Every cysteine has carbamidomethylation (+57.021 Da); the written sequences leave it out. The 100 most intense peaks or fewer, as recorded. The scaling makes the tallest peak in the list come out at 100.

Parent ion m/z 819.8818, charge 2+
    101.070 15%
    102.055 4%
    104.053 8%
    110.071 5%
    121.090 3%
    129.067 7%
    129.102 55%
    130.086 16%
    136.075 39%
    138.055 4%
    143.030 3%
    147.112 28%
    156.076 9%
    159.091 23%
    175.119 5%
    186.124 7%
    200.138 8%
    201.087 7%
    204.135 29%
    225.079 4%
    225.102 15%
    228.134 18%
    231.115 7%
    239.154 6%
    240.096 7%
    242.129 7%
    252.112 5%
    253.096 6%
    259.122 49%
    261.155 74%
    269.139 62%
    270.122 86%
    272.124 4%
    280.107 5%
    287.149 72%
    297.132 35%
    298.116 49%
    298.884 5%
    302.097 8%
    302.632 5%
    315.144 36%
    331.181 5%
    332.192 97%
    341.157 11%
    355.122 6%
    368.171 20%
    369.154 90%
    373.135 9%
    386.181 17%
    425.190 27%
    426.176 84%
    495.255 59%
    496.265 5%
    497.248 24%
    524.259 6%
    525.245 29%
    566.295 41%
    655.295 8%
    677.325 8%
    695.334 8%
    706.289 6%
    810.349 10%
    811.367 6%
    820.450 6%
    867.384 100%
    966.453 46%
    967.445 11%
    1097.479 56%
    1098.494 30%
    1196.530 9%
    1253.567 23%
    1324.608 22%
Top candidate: QWAGVMVGDEAYAGGK (near certain, 99%)
Formula: C72H107N19O23S | Mass error: -1.1 ppm | Intensity explained: 76% | Bonds covered: 12 of 15 | Protein: Tryptophanase (tnaA, A0AA87NSF4) | Residues: 61-76 | Measured neutral mass: 1637.749 Da
Identified fragments: y1 = 147.112 | y2 = 204.135 | y3 = 261.155 | y4 = 332.192 | y5 = 495.255 | y6 = 566.295 | y7 = 695.334 | y9 = 867.384 | y10 = 966.453 | y11 = 1097.479 | y13 = 1253.567 | y14 = 1324.608 | b2 = 315.144 | b3 = 386.181 | y1-18 = 129.102 | y1-17 = 130.086 | y2-18 = 186.124 | y7-18 = 677.325 | b2-18 = 297.132 | b2-17 = 298.116 | b3-18 = 368.171 | b3-17 = 369.154 | b4-18 = 425.190 | b4-17 = 426.176 | b5-18 = 524.259 | b5-17 = 525.245 | b6-18 = 655.295 | a1 = 101.070 | a2 = 287.149 | prec-17^2 = 811.367 | int AG = 129.067 | int EA = 201.087 | int AGV = 228.134 | int VM = 231.115 | int VGD = 272.124 | int GDE = 302.097 | int GDEA = 373.135 | Imm-E = 102.055 | Imm-M = 104.053 | Imm-Y = 136.075 | Imm-W = 159.091

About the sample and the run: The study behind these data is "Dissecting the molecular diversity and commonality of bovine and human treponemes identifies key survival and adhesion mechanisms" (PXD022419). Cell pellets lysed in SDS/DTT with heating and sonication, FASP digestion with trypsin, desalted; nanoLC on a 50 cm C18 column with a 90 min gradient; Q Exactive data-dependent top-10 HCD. Recorded for this sample: material: cell pellet. The proteins underwent trypsin digestion. Measured on Q Exactive.